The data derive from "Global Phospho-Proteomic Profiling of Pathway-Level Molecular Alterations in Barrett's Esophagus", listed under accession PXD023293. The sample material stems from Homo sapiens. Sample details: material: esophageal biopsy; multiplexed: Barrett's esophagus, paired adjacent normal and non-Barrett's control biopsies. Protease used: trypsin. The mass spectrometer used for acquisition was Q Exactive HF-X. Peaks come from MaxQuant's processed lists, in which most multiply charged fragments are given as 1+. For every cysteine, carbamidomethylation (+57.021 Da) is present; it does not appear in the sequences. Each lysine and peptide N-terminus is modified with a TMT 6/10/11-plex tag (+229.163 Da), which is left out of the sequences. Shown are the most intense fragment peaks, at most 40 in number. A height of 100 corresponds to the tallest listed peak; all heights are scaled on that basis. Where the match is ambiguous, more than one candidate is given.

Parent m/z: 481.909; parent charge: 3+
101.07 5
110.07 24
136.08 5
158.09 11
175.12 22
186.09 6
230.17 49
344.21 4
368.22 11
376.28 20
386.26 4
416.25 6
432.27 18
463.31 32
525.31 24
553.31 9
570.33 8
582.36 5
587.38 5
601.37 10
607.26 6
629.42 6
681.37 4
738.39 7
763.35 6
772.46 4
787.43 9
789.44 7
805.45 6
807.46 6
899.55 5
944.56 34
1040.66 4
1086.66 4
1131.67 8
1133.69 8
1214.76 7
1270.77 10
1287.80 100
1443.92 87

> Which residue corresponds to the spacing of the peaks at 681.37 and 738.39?
The interval measures 57.02 and matches glycine (G), residue mass 57.02.

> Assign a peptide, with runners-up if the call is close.
WHQGVNCASR
ID confidence: 0.99

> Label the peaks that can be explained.
101.07 Imm-Q, 110.07 Imm-H, 158.09 y1-NH3, 175.12 y1, 230.17 tag ion, 416.25 b1, 525.31 a2, 553.31 b2, 607.26 y5, 681.37 b3, 738.39 b4, 763.35 y7